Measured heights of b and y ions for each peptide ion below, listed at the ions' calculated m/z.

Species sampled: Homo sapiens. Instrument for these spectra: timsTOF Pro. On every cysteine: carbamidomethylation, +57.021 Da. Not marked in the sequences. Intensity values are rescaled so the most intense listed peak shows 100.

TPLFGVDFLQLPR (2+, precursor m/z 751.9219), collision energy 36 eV
[272.172, 70] y2
[312.192, 83] b3
[385.256, 53] y3
[459.260, 50] b4
[513.314, 86] y4
[516.282, 41] b5
[615.350, 100] b6
[626.398, 65] y5
[730.377, 68] b7
[773.467, 52] y6
[888.494, 41] y7
[987.562, 57] y8
[990.529, 97] b9
[1044.584, 35] y9
[1191.652, 38] y10

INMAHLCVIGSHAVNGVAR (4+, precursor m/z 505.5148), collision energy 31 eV
[402.246, 79] y4
[430.212, 55] b4
[516.289, 62] y5
[615.357, 100] y6
[680.355, 23] b6
[686.394, 58] y7
[726.891, 72] y14++
[823.453, 64] y8
[840.385, 62] b7
[910.485, 41] y9
[967.507, 56] y10
[1080.591, 27] y11
[1452.774, 61] y14

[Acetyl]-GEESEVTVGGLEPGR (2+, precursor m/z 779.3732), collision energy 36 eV
[329.193, 90] y3
[458.236, 53] y4
[571.320, 66] y5
[628.341, 59] y6
[685.363, 100] y7
[784.431, 47] y8
[885.479, 91] y9
[984.547, 34] y10
[1113.590, 47] y11
[1200.622, 66] y12
[1329.664, 6] y13

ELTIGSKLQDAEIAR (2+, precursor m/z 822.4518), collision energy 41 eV
[559.320, 95] y5
[842.498, 43] b8
[1043.584, 52] y9
[1085.584, 65] b10
[1187.638, 100] y11
[1285.663, 71] b12

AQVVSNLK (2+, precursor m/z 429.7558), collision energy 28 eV
[299.171, 80] b3
[461.272, 59] y4
[560.340, 70] y5
[599.315, 36] b6
[659.409, 100] y6

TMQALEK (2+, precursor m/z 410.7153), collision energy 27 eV
[233.095, 100] b2
[276.155, 61] y2
[389.239, 41] y3
[460.277, 58] y4
[588.335, 79] y5
[719.376, 65] y6

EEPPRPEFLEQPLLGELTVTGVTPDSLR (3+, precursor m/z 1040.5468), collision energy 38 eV
[688.362, 98] y6
[844.452, 100] y8
[945.500, 62] y9
[948.525, 53] y18++
[1224.589, 47] b10

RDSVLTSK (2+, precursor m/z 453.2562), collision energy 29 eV
[335.193, 98] y3
[448.277, 94] y4
[547.345, 68] y5
[571.320, 100] b5
[634.377, 52] y6
[749.404, 93] y7

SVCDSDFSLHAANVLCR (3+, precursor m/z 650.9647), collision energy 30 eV
[347.138, 48] b3
[470.743, 64] y8++
[570.801, 99] y10++
[610.256, 86] b11++
[644.335, 92] y11++
[661.345, 42] y5
[701.848, 71] y12++
[732.382, 100] y6
[745.364, 60] y13++
[802.878, 7] y14++
[803.419, 38] y7
[882.893, 66] y15++
[940.478, 34] y8
[1053.562, 14] y9

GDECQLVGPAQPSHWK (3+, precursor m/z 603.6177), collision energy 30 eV
[302.098, 51] b3
[333.192, 58] y2
[462.129, 92] b4
[470.251, 24] y3
[475.746, 71] y8++
[504.257, 38] y9++
[553.791, 31] y10++
[557.283, 38] y4
[590.188, 29] b5
[610.333, 35] y11++
[654.336, 100] y5
[674.362, 35] y12++
[703.272, 33] b6
[782.394, 17] y6
[818.899, 47] y14++
[853.432, 8] y7
[859.361, 24] b8
[950.484, 41] y8
[1007.506, 65] y9
[1106.574, 24] y10
[1219.658, 23] y11

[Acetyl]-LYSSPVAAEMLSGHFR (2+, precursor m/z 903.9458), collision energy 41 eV
[322.187, 91] y2
[493.229, 100] b4
[689.350, 93] b6
[847.424, 93] y7
[1118.541, 86] y10
[1217.609, 86] y11
[1314.662, 99] y12

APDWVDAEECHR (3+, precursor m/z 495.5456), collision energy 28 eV
[284.124, 35] b3
[401.169, 75] y6++
[458.683, 100] y7++
[472.209, 70] y3
[601.251, 68] y4
[601.256, 66] y9++
[658.770, 88] y10++
[684.299, 21] b6
[707.296, 58] y11++
[730.294, 60] y5
[801.331, 83] y6
[916.358, 49] y7
[1015.426, 59] y8
[1201.505, 29] y9

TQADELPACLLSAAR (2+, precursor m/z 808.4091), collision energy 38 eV
[230.114, 54] b2
[404.225, 53] y4
[517.309, 46] y5
[545.220, 100] b5
[630.393, 47] y6
[658.304, 69] b6
[755.357, 26] b7
[790.424, 21] y7
[861.461, 59] y8
[958.514, 75] y9
[1071.598, 22] y10
[1099.509, 38] b10
[1299.625, 64] b12
[1315.667, 45] y12